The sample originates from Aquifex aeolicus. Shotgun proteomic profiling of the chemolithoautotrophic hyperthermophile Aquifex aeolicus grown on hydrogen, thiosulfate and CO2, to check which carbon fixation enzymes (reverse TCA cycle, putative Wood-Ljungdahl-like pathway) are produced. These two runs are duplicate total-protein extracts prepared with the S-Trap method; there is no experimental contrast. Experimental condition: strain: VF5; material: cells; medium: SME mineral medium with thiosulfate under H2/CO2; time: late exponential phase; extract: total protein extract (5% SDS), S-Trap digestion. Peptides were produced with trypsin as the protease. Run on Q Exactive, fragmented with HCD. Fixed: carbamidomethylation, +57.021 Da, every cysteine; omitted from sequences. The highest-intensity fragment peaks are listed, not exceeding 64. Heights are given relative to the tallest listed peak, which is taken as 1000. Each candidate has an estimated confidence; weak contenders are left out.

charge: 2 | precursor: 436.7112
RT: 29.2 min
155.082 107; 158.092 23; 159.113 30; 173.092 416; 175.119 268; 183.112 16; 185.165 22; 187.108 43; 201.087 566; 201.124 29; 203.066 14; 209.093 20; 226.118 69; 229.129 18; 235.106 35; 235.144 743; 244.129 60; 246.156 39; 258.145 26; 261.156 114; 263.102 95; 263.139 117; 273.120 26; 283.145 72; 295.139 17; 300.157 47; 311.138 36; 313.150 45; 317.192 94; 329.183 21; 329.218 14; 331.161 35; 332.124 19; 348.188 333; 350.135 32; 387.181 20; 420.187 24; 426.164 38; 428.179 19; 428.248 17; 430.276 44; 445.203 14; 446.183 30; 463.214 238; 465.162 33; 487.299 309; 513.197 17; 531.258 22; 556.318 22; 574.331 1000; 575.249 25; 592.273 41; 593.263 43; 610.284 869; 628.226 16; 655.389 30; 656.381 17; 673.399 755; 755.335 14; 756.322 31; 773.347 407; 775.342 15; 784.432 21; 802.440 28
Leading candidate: VYFDSNK
Posterior probability: 0.99
Mods: none | Theoretical neutral mass: 871.4076 Da | Cleavages seen: 5 of 6 | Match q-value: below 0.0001 | From protein: Peptidoglycan associated lipoprotein (pal, O67903) | Location: 102-108 | Protein's organism: Aquifex aeolicus | Observed mass: 871.408 Da
Ion assignments:
ion	m/z
a2+	235.144
y2-NH3+	244.129
y2+	261.156
b2+	263.139
y3-NH3+	331.161
internal FDS-H2O	332.124
y3+	348.188
internal FDS	350.135
y6++	387.181
internal YFD	426.164
y4-H2O+	445.203
y4+	463.214
internal YFDS	513.197
y5-H2O+	592.273
y5-NH3+	593.263
y5+	610.284
y6-H2O+	755.335
y6-NH3+	756.322
y6+	773.347
Probably co-isolated: AEVSGLAAR (2+), giving y1+ 175.119, b2+ 201.087, y2+ 246.156, b3+ 300.157, y3+ 317.192, y4+ 430.276, y5+ 487.299, y6+ 574.331, y7+ 673.399, y8+ 802.440